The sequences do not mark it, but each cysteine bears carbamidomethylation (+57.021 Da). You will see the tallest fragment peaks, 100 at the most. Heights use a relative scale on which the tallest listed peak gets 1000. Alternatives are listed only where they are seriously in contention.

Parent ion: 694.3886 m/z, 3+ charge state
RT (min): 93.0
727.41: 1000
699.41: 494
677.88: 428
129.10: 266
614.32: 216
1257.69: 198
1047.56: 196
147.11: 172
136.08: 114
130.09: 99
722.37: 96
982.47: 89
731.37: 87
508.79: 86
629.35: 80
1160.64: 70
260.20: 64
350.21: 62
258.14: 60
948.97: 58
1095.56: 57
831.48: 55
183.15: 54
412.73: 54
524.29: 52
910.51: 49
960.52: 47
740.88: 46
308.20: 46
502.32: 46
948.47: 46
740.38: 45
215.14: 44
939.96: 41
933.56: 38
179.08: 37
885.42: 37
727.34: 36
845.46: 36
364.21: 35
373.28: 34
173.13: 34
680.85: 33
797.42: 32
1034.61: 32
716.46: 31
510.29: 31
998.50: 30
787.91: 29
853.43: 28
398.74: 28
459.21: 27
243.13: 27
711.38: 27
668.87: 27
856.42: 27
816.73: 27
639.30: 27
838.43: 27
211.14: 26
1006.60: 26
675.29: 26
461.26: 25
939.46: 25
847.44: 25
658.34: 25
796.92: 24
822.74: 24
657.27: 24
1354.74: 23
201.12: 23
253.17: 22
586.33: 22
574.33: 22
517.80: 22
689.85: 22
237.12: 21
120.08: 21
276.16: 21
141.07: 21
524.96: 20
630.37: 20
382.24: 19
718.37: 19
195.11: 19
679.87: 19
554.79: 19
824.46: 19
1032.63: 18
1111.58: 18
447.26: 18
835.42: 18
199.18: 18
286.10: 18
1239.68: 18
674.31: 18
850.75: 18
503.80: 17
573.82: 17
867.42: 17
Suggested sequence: LREASGLPPLSEDTIEIIK
How sure: 99%
Other contenders: n/a
Formula: C92H157N23O31; Mass error: +1.1 ppm; Bond coverage: 12 of 18; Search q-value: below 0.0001; From protein: Striatin-interacting protein 1 (LOC113500551, A0A7E5W910); Protein positions: 276-294
Peak identities: y1-H2O 129.10; y1-NH3 130.09; y1 147.11; internal-LS-CO 173.13; internal-LP-CO 183.15; internal-PP 195.11; internal-LS 201.12; internal-LP 211.14; internal-TI 215.14; internal-IE 243.13; b2-NH3 253.17; internal-SGL 258.14; y2 260.20; internal-LPP 308.20; b7(2+) 364.21; y3 373.28; b8(2+) 412.73; internal-EDTI 459.21; b9(2+) 461.26; y4 502.32; b10(2+) 517.80; a6 586.33; b6 614.32; y11(2+) 629.35; internal-PPLSED 639.30; y12-H2O(2+) 668.87; y12(2+) 677.88; a7 699.41; y6 716.46; b7 727.41; b8 824.46; y7 831.48; y8 960.52; a10 1006.60; b10 1034.61; y9 1047.56; y10 1160.64; y11-H2O 1239.68; y11 1257.69; y12 1354.74

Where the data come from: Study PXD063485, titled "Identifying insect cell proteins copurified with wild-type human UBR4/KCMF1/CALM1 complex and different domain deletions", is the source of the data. The sample was prepared from Trichoplusia ni. Sample conditions: strain: High Five cells; material: purified recombinant human UBR4/KCMF1/CALM1 complex with copurified insect proteins; extract: HisTrap affinity and size-exclusion purification. The enzyme used for digestion was trypsin. Instrument: Orbitrap Exploris 480; fragmentation: HCD.